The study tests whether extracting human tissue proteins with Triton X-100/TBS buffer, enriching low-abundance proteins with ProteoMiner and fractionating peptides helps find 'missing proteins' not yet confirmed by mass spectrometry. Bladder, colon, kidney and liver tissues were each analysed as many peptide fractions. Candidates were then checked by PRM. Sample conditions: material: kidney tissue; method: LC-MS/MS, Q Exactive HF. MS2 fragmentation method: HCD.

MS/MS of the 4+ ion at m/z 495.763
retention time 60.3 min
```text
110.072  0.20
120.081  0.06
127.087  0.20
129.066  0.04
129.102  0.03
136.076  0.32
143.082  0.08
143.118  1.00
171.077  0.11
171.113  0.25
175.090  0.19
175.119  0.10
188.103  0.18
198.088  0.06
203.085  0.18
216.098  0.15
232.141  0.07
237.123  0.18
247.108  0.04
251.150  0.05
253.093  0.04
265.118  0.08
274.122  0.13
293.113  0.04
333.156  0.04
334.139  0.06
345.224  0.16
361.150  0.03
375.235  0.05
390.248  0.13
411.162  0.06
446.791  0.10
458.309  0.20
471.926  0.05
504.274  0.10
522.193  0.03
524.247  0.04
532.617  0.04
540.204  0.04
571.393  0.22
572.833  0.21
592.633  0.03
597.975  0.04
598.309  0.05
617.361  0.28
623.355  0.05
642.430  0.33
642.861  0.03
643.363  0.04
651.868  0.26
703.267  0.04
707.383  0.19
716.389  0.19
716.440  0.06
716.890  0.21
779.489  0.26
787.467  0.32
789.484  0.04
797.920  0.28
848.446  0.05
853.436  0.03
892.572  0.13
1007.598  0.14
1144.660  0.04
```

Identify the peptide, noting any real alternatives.
AVNTYEGTHDIHALILGR, probability 0.99

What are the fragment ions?
175.119 = y(1) | 232.141 = y(2) | 345.224 = y(3) | 458.309 = y(4) | 571.393 = y(5) | 642.430 = y(6) | 779.489 = y(7) | 390.248 = y(7)++ | 892.572 = y(8) | 446.791 = y(8)++ | 1007.598 = y(9) | 1144.660 = y(10) | 572.833 = y(10)++ | 623.355 = y(11)++ | 651.868 = y(12)++ | 716.389 = y(13)++ | 797.920 = y(14)++ | 848.446 = y(15)++ | 171.113 = b(2) | 642.861 = y(12)-H2O++ | 707.383 = y(13)-H2O++ | 143.118 = a(2) | 188.103 = NT-CO internal | 198.088 = NT-H2O internal | 216.098 = NT internal | 237.123 = TY-CO internal | 247.108 = TY-H2O internal | 251.150 = IH internal | 253.093 = HD internal | 265.118 = TY internal | 293.113 = YE internal | 411.162 = GTHD internal | 110.072 = imm. H | 136.076 = imm. Y | 643.363 = y(12)-H2O++ 13C | 716.890 = y(13)++ 13C

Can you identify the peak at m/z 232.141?
What appears at m/z 232.141 is y(2), namely the last 2 residues (GR), charge 1+.